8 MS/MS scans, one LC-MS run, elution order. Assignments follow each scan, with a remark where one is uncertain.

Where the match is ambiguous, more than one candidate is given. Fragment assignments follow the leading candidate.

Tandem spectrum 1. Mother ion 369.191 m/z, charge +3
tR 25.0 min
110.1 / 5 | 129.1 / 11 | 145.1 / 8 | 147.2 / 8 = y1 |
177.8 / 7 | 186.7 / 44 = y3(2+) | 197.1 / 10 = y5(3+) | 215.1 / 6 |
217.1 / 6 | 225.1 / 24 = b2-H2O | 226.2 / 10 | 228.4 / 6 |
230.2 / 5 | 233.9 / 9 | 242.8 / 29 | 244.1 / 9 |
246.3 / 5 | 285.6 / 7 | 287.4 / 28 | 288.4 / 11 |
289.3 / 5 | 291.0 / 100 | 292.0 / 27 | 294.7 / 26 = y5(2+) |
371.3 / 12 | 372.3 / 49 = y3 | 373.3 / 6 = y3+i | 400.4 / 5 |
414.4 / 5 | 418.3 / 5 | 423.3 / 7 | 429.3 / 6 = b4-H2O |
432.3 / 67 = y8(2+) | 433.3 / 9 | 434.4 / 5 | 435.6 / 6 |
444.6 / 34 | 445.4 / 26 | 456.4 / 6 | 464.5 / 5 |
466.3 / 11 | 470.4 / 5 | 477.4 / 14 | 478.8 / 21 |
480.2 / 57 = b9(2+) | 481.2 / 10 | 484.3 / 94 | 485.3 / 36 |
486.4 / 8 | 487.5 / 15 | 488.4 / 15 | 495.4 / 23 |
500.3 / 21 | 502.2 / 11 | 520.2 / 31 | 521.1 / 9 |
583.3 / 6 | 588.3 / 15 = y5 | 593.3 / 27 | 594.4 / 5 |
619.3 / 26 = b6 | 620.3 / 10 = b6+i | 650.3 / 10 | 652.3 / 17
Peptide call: EIM[+15.9949]GATDPKK (confidence 99%)
Chemical formula: C46H80N12O17S | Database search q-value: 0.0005 | Protein match: Nucleoside diphosphate kinase (ndk, Q6MGU4) | Residues: 88-97 | Neutral mass: 1104.551 Da | Stretches of unproven order: E1-I2, M3-A5, P8-K9

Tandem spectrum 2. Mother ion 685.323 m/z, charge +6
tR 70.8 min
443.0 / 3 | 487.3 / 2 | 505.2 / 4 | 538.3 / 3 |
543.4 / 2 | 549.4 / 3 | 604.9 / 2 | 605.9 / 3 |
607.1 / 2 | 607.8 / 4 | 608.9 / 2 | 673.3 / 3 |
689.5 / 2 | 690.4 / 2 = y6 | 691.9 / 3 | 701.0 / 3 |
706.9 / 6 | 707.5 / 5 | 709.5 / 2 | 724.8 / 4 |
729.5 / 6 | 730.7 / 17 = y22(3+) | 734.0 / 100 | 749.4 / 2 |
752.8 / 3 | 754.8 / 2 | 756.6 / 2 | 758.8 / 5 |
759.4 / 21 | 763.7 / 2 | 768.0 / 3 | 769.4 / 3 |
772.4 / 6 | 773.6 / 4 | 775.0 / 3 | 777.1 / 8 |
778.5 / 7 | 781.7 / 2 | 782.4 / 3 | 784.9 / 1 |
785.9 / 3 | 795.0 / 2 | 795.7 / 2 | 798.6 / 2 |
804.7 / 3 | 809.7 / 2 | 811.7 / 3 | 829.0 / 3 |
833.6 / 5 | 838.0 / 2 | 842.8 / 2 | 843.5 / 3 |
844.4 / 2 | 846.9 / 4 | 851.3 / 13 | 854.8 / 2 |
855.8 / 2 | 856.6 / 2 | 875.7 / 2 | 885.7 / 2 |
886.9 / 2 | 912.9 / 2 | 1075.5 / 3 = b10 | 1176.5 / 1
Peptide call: LAEEFVADEATPATTENEATPAHGEHAAPAGHHGEIAETK (confidence 90%)
Chemical formula: C175H264N50O65 | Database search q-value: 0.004 | Protein match: A rare lipoprotein A (rlpA, Q6MI39) | Residues: 84-123 | Neutral mass: 4105.894 Da | Stretches of unproven order: L1-A10, T11-E18, A19-G34, E35-K40

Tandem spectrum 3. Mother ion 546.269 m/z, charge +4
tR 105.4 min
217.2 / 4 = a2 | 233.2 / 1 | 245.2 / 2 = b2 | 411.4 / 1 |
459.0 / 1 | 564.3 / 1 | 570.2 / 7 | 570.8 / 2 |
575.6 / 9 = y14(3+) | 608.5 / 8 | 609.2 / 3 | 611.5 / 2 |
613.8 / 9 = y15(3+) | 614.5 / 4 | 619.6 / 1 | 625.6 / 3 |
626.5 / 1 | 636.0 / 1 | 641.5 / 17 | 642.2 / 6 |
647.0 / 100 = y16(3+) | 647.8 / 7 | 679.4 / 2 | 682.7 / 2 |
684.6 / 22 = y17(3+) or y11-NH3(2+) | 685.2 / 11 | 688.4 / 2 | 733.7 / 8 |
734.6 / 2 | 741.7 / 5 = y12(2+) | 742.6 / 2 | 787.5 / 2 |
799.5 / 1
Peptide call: MLVDNKPFTEAHFNLM[+15.9949]MK (confidence 45%); alternatively MLVDNKPFTEAHFNLMM[+15.9949]K (confidence 45%); alternatively M[+15.9949]LVDNKPFTEAHFNLMMK (confidence 5%)
Protein match: Uncharacterized protein (B9G79_15205, A0A1Z3NBF5) | Residues: 1-18 | Neutral mass: 2181.047 Da

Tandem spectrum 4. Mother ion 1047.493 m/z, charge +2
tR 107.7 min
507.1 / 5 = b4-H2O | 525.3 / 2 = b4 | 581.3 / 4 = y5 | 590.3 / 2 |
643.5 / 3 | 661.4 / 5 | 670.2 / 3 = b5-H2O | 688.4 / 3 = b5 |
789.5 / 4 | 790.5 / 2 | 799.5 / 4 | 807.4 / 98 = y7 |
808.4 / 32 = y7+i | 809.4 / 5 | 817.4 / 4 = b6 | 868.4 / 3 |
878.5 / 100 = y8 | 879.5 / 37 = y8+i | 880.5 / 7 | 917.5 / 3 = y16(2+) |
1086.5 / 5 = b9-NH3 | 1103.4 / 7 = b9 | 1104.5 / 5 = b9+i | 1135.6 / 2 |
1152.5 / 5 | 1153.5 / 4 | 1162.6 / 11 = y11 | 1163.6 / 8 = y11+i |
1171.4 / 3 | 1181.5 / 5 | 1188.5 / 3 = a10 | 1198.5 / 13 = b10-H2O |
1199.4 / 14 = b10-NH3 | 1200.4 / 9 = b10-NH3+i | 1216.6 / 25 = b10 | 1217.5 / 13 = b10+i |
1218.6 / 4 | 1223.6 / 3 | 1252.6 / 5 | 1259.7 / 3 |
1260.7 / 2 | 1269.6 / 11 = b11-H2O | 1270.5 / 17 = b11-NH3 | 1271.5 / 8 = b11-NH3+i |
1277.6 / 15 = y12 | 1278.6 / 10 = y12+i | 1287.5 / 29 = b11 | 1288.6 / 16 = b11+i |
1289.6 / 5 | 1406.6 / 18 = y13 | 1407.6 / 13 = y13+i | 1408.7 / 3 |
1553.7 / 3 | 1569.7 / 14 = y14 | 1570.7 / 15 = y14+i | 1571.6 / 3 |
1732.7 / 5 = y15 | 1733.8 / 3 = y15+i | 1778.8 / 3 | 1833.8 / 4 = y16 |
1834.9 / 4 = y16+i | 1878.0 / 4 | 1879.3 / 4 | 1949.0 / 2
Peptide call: M[+15.9949]ITYYEDNGIAPETYVAK (confidence 99%)
Chemical formula: C94H140N20O32S | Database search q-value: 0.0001 | Protein match: LysM domain-containing protein (B9G79_17925, A0A1Z3NCX2) | Residues: 250-267 | Neutral mass: 2092.971 Da | Stretches of unproven order: M1-I2, N8-G9, P12-E13, T14-K18

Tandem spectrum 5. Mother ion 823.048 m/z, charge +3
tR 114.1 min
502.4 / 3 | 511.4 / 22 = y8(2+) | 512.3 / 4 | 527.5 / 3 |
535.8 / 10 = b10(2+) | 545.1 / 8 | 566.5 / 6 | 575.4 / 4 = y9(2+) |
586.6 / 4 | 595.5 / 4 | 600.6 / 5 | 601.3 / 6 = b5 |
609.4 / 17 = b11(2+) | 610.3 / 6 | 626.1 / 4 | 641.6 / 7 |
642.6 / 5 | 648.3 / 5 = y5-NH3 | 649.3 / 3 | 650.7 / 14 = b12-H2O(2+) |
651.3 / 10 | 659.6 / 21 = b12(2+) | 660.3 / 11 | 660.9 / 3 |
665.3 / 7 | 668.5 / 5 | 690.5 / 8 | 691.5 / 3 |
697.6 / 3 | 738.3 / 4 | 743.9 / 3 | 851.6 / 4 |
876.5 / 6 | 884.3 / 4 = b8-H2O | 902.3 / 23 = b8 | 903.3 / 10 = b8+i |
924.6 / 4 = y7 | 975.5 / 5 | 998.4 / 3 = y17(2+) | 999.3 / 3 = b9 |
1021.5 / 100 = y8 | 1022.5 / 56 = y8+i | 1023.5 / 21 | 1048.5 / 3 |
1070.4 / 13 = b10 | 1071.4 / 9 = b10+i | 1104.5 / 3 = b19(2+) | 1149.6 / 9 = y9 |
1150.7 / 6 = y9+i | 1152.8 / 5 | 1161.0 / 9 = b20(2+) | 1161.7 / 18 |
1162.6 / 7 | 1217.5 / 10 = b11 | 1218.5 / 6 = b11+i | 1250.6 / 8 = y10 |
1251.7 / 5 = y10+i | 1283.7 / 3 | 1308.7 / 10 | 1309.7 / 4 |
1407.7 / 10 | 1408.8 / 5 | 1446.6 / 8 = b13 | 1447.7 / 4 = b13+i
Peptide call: YGHNEGDEPAFTQPQMYELIK (confidence 99%)
Chemical formula: C110H159N27O36S | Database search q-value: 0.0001 | Neutral mass: 2466.122 Da | Stretches of unproven order: Y1-N4, G6-E8, Q15-L19

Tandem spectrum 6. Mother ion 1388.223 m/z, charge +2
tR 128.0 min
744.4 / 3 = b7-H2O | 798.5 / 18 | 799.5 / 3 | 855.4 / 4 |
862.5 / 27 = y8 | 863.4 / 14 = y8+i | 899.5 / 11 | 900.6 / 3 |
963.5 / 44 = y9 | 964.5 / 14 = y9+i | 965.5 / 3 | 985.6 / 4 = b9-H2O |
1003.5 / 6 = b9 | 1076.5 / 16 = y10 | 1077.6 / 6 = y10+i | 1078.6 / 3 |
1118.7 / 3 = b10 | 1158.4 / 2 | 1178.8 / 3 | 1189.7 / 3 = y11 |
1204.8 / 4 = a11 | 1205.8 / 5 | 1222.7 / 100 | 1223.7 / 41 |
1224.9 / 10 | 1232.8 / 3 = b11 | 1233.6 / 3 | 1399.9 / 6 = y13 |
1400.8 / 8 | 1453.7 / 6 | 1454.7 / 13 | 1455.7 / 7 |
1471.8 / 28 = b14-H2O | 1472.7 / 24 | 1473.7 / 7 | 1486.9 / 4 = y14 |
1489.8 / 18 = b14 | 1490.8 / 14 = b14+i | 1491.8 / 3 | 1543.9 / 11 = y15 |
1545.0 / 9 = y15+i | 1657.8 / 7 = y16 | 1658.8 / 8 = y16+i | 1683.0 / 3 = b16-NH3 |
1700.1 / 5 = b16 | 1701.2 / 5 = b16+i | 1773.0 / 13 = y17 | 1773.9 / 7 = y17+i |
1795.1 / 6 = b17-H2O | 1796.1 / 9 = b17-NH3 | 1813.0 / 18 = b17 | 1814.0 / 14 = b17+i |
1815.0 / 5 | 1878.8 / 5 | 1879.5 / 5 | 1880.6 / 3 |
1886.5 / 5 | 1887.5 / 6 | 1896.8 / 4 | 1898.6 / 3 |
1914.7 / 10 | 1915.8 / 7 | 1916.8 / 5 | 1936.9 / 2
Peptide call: AIAYETIQLDNGSLPLLTPM[+15.9949]SEVAGR (confidence 90%)
Chemical formula: C121H199N31O41S | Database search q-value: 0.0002 | Neutral mass: 2774.431 Da | Stretches of unproven order: A1-L9, P19-R26

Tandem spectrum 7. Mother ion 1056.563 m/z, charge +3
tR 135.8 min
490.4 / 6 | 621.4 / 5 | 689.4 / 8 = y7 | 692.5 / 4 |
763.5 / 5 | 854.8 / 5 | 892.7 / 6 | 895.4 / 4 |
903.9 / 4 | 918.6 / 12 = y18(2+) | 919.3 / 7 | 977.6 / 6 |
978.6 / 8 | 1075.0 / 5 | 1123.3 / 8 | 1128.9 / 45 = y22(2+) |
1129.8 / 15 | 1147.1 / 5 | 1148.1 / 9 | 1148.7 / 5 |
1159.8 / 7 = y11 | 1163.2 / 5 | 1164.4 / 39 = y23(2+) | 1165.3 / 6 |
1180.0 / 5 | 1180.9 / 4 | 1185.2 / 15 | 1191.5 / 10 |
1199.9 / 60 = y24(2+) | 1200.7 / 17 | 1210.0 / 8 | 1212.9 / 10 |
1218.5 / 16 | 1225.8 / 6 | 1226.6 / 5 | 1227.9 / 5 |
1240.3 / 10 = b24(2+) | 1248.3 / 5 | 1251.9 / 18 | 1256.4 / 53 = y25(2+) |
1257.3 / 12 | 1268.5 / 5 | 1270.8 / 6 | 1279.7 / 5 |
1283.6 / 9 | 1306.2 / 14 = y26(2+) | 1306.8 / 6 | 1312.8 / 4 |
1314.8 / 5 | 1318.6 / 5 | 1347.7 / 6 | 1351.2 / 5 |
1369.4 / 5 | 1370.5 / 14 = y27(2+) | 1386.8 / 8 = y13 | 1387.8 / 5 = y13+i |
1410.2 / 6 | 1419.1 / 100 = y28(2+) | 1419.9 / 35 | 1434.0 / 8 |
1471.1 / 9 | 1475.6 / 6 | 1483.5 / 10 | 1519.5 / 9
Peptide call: MSLPEVIAAYTVGGAHALNLQNEVGSLEVGK (confidence 90%)
Chemical formula: C139H227N37O45S | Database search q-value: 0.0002 | Protein match: Imidazolonepropionase (hutI, Q6MJP9) | Residues: 355-385 | Neutral mass: 3166.667 Da | Stretches of unproven order: M1-L3, Y10-G13, G14-L18, N19-L20, Q21-V24, G25-K31

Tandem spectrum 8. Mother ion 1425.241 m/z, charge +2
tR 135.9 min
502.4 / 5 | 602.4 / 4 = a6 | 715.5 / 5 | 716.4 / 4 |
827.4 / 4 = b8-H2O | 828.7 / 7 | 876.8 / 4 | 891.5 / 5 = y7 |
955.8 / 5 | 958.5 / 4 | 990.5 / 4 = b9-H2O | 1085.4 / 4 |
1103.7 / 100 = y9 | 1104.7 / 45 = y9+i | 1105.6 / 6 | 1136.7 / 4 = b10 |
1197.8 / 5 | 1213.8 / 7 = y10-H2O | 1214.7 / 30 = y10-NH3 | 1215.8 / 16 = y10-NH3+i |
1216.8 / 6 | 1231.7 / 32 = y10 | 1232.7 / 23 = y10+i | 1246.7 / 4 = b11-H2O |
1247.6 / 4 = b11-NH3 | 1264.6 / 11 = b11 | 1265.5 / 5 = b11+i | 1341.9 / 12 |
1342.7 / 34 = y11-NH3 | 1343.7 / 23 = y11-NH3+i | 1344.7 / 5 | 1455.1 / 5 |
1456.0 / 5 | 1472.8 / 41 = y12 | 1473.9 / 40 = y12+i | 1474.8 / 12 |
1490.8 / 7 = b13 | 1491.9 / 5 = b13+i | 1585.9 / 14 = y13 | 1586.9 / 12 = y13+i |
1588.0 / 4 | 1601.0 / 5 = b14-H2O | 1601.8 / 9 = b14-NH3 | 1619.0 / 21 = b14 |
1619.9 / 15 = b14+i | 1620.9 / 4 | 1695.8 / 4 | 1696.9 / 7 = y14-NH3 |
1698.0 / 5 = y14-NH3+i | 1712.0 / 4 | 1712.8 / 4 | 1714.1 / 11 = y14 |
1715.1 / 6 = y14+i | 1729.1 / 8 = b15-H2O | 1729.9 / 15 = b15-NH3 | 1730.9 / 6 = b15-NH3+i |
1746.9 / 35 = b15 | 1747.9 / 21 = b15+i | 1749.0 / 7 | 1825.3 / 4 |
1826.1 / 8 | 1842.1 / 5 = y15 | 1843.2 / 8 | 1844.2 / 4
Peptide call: LSDSVQQSYQQILQQPDFLELIEK (confidence 90%)
Chemical formula: C127H201N31O43 | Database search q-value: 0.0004 | Protein match: Phosphoenolpyruvate carboxylase (B9G79_15375, A0A1Z3NBK1) | Residues: 611-634 | Neutral mass: 2848.467 Da | Stretches of unproven order: L1-Y9, P16-D17, F18-K24

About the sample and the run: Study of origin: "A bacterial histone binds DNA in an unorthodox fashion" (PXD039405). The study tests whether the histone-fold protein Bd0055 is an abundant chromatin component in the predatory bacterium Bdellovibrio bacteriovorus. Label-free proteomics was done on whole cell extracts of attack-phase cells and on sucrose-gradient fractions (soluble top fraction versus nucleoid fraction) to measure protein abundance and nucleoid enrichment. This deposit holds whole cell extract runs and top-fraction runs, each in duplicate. Experimental condition: organism: Bdellovibrio bacteriovorus; material: cells; extract: sucrose gradient top fraction (soluble cytosolic proteins); method: LTQ Orbitrap Velos, CID, 120 min stepped gradient. Digestion enzyme: trypsin. How were the ions fragmented? By CID. Fragment masses are of low resolution, good to about 0.5 m/z.